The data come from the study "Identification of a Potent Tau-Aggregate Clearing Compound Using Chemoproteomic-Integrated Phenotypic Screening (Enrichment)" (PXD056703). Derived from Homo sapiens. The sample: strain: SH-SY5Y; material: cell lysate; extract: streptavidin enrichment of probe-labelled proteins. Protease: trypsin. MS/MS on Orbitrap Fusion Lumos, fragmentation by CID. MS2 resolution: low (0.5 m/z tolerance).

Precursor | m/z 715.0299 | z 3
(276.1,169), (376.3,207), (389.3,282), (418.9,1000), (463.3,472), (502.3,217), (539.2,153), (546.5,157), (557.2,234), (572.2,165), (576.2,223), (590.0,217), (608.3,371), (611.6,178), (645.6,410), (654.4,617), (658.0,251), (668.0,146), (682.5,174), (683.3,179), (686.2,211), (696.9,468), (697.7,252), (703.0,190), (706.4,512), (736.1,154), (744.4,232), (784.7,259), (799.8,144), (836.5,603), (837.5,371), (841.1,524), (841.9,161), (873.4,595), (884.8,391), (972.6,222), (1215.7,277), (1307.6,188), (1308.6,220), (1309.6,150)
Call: LDHEEEPQLSEPYLSK[+229.1629]
Confidence in the match: probable, 90%
Molecular formula: C92[13C]4H148N21[15N]O33 | Calculated mass: 2142.0684 Da | Explained intensity: 49% | Bond coverage: 7 of 15 | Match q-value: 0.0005 | Protein: Ganglioside-induced differentiation-associated protein 1-like 1 (GDAP1L1, Q96MZ0) | Precursor neutral mass: 2142.068 Da
Fragment matches: y5++ 418.9, b11++ 654.4, y5 836.5, b14++ 841.1, y2 463.3, b11-H2O++ 645.6, b15++ 884.8, y5 isotope 837.5, b13++ 784.7, y3 576.2, b10++ 590.0, y1 376.3, b12++ 703.0, b11 1307.6, b9++ 546.5